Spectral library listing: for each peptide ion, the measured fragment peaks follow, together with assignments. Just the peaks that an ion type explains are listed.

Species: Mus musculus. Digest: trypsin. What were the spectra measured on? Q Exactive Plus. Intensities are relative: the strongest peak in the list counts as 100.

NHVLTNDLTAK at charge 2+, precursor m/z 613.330
1) 86.097: 40 imm(L/I)
2) 110.072: 21 imm(H)
3) 129.102: 25 y1-H2O
4) 130.086: 10 y1-NH3
5) 147.113: 19 y1
6) 200.139: 3 y2-H2O
7) 201.123: 11 y2-NH3
8) 209.139: 5 int HV-CO
9) 218.150: 16 y2
10) 224.114: 10 a2
11) 229.118: 5 int DL
12) 235.082: 64 b2-NH3
13) 237.134: 6 int HV
14) 252.109: 100 b2
15) 319.197: 17 y3
16) 331.126: 5 int TND
17) 333.166: 6 b3-H2O
18) 334.150: 13 b3-NH3
19) 351.177: 39 b3
20) 432.281: 14 y4
21) 444.211: 7 int LTND
22) 447.236: 4 b4-NH3
23) 464.260: 5 b4
24) 547.306: 7 y5
25) 556.309: 8 y10^2+
26) 604.818: 7 prec-NH3^2+
27) 661.351: 8 y6
28) 762.398: 20 y7
29) 777.348: 5 b7-NH3
30) 794.379: 12 b7
31) 875.487: 44 y8
32) 974.551: 31 y9
Confidence: 0.99

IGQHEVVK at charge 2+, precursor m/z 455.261
1) 72.081: 28 imm(V)
2) 84.045: 12 imm(E-H2O)
3) 84.081: 26 imm(K-NH3)
4) 86.097: 100 imm(L/I)
5) 101.071: 18 imm(Q)
6) 102.055: 39 imm(E)
7) 110.071: 24 imm(H)
8) 129.102: 36 y1-H2O
9) 130.086: 23 y1-NH3
10) 143.118: 4 a2
11) 147.112: 40 y1
12) 171.112: 5 b2
13) 246.181: 8 y2
14) 306.179: 4 y5^2+
15) 345.248: 4 y3
16) 361.203: 4 y6-H2O^2+
17) 361.695: 8 y6-NH3^2+
18) 366.175: 5 int HEV
19) 398.719: 25 y7^2+
20) 452.188: 8 int GQHE
21) 465.248: 4 int HEVV
22) 474.292: 5 y4
23) 565.273: 9 b5
24) 611.349: 12 y5
25) 664.341: 11 b6
26) 763.404: 5 b7
27) 796.429: 21 y7
Confidence: 0.99

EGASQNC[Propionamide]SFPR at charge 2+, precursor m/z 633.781
1) 101.071: 15 imm(Q)
2) 102.055: 12 a1
3) 112.087: 3 imm(R-NH3)
4) 129.065: 5 int GA
5) 159.076: 11 a2
6) 169.060: 14 b2-H2O
7) 175.119: 31 y1
8) 187.071: 30 b2
9) 198.087: 16 int SQ-H2O
10) 216.097: 19 int SQ
11) 240.097: 15 b3-H2O
12) 255.144: 12 y2-NH3
13) 258.108: 12 b3
14) 272.171: 88 y2
15) 327.129: 20 b4-H2O
16) 330.138: 5 int SQN
17) 344.155: 5 int GASQ
18) 419.240: 35 y3
19) 452.706: 13 y7-H2O^2+
20) 455.186: 5 b5-H2O
21) 506.271: 46 y4
22) 569.230: 6 b6-H2O
23) 680.317: 52 y5
24) 777.332: 11 y6-NH3
25) 794.358: 100 y6
26) 905.388: 20 y7-NH3
27) 922.418: 36 y7
28) 1009.446: 49 y8
29) 1080.480: 6 y9
Confidence: 0.90